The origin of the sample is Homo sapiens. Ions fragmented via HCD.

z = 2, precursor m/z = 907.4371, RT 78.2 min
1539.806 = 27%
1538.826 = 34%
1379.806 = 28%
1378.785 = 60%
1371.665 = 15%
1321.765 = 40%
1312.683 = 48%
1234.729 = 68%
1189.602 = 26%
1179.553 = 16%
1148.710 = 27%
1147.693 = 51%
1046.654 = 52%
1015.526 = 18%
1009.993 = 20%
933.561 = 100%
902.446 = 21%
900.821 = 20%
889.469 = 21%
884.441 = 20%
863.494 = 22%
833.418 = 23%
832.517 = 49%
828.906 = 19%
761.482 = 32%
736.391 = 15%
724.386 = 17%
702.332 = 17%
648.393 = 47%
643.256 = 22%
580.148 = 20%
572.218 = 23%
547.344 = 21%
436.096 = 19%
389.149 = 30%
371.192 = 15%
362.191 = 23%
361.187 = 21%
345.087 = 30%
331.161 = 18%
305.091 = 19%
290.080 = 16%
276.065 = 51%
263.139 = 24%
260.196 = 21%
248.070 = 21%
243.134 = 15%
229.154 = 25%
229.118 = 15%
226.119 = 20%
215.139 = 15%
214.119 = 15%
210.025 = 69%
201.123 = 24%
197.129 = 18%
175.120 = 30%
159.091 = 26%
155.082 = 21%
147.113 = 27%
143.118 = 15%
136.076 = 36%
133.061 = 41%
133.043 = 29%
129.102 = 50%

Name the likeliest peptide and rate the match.
#1 DC(cam)C(cam)GSSTLTALTTSVLK: high

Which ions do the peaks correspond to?
147.113 (y1), 260.196 (y2), 547.344 (y5), 648.393 (y6), 761.482 (y7), 832.517 (y8), 933.561 (y9), 1046.654 (y10), 1147.693 (y11), 1234.729 (y12), 1321.765 (y13), 1378.785 (y14), 1538.826 (y15), 276.065 (b2), 436.096 (b3), 580.148 (b5), 129.102 (y1-H2O), 248.070 (a2), 305.091 (int. C(cam)GS), 133.043 (immonium C(cam))

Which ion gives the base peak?
m/z 933.561 is y9: the last 9 residues (TALTTSVLK), charge 1+.

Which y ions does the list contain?
y1, y2, y5, y6, y7, y8, y9, y10, y11, y12, y13, y14 and y15.